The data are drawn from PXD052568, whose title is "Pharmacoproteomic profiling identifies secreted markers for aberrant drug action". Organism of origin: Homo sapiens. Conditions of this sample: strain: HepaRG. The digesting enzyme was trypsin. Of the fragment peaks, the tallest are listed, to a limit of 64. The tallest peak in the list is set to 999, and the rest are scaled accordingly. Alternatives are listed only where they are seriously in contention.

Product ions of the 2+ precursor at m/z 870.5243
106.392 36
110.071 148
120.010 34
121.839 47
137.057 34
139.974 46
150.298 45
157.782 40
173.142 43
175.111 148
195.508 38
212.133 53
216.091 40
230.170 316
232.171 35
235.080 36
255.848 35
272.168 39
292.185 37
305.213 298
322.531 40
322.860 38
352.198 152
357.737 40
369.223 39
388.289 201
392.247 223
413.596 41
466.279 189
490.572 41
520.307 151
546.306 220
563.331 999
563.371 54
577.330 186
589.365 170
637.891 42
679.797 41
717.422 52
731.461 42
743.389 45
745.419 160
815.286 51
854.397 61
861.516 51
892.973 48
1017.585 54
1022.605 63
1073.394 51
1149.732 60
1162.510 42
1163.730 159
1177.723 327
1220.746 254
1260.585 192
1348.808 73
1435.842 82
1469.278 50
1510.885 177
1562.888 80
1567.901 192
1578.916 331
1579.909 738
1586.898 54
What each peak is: 369.223: y3, 466.279: y4, 563.331: y5, 1163.730: y8, 1220.746: y9, 1348.808: y10, 392.247: b1, 520.307: b2, 577.330: b3, 745.419: b5, 1177.723: b6, 589.365: b6 2+, 637.891: b7 2+, 352.198: y3-NH3, 546.306: y5-NH3, 717.422: a5, 1149.732: a6, 861.516: parent-H2O 2+, 305.213: intact tag
Likeliest peptide: (+304.21)-SQGPAK(+304.21)PPPPR
Estimated probability: 0.99
Competing matches: n/a
Modified residues: a TMTpro tag on the N-terminus and a TMTpro tag on K6 | Elemental formula: C66[13C]14H132N18[15N]4O20 | Bonds covered: 7 of 10 | From protein: Disintegrin and metalloproteinase domain-containing protein 15 (ADAM15, Q13444) | Location: 809-819 | Species: Homo sapiens | Precursor neutral mass: 1739.034 Da